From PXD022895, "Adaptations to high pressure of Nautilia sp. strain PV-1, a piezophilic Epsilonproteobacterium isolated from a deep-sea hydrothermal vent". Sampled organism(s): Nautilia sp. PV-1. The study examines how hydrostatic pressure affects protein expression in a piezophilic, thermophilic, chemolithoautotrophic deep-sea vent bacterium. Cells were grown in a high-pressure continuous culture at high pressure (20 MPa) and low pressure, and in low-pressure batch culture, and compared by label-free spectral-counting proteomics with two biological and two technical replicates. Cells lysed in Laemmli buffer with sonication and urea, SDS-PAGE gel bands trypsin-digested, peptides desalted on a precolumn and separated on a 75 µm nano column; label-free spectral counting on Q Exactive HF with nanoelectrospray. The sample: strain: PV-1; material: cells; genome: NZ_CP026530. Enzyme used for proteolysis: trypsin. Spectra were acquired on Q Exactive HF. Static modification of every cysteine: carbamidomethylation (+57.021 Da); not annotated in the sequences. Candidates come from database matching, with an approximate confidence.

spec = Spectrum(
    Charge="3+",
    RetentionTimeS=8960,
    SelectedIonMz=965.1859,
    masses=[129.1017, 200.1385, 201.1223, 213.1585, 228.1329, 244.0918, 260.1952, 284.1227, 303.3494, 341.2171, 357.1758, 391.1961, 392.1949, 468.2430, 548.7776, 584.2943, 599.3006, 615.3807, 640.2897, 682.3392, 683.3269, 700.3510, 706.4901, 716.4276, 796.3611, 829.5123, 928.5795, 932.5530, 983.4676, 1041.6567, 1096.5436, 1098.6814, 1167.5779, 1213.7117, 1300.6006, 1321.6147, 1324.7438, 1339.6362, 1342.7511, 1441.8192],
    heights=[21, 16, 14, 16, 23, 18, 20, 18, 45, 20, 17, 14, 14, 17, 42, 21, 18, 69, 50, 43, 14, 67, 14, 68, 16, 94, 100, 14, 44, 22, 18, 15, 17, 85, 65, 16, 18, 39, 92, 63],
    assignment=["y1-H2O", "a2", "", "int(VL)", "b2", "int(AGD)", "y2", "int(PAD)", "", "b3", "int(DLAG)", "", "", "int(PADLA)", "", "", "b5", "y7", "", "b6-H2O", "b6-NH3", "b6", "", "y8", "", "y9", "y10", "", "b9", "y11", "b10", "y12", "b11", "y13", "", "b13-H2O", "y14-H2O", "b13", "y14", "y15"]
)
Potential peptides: {"QVLEETPADLAGDIVEN(deam)GIVLTGGGALLK": 0.99}
Calculated mass: 2892.5332 Da | Error: +0.9 ppm | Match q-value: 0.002